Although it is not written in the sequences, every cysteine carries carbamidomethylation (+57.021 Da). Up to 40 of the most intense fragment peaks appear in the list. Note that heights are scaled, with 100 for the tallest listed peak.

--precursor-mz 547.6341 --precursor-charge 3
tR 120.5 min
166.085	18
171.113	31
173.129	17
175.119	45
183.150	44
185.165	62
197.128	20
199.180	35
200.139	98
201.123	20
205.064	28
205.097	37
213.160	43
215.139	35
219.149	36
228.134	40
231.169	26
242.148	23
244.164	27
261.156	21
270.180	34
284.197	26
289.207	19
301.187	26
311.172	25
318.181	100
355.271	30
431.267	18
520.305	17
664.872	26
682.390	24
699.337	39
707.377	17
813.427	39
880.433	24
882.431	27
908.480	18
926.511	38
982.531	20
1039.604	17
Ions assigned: 200.139: a2 | 228.134: b2 | 284.197: int. GLL | 311.172: b3-CH4SO | 520.305: y9 2+ | 682.390: y6 | 707.377: y13 2+ | 813.427: y7 | 926.511: y8 | 1039.604: y9
Rank 1: NIM[Oxidation]GGLLLMHADVIK
Conf.: 0.90
Modified residues: oxidation on M3; Molecular formula: C72H125N19O20S2; Calculated mass: 1639.8790 Da; Matched intensity: 26%; Backbone bonds with an ion: 5 of 14; Order taken from the database: N1-I2, M3-L6, H10-K15

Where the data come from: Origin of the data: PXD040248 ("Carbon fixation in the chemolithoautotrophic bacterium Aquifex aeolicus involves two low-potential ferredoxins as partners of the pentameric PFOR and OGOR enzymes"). Derived from Aquifex aeolicus. Recorded for this sample: strain: VF5; material: cells; medium: SME mineral medium with thiosulfate under H2/CO2; time: late exponential phase; extract: total protein extract (5% SDS), S-Trap digestion. Peptides were produced with trypsin as the protease. The instrument in this experiment was Q Exactive; ions were fragmented by HCD.